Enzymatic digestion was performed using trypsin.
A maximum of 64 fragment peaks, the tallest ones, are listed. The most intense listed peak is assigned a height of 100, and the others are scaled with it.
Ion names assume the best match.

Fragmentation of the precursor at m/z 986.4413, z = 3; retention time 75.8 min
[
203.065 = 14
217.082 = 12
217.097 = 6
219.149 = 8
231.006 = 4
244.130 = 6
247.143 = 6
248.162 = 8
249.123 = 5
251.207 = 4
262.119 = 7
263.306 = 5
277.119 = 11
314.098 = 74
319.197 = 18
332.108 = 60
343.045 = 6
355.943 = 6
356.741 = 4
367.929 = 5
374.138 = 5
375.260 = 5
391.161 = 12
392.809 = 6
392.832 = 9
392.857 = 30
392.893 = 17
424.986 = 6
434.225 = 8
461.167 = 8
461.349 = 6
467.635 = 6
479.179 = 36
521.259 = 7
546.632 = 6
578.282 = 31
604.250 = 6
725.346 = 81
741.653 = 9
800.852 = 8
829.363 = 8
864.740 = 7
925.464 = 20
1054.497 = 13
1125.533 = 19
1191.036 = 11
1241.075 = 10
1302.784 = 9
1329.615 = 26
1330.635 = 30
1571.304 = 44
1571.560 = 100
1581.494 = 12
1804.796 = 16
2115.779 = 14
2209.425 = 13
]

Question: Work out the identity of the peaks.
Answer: {"203.065": "b2", "217.082": "internal-SE", "219.149": "internal-FV-28", "244.130": "internal-DK", "247.143": "internal-FV", "248.162": "y2", "249.123": "internal-EF-28", "262.119": "internal-FN", "277.119": "internal-EF", "314.098": "b3-18", "319.197": "y3", "332.108": "b3", "391.161": "internal-FNE", "434.225": "y4", "461.167": "b4-18", "479.179": "b4", "521.259": "y5", "578.282": "y6", "725.346": "y7", "925.464": "y9", "1054.497": "y10", "1125.533": "y11", "1329.615": "y13"}

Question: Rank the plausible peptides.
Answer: DSEFVFNEWSSGDKGFAESIFGSDATK (secure)

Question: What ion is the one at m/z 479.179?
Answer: The ion at m/z 479.179 is b4, corresponding to the first 4 residues (DSEF), charge 1+.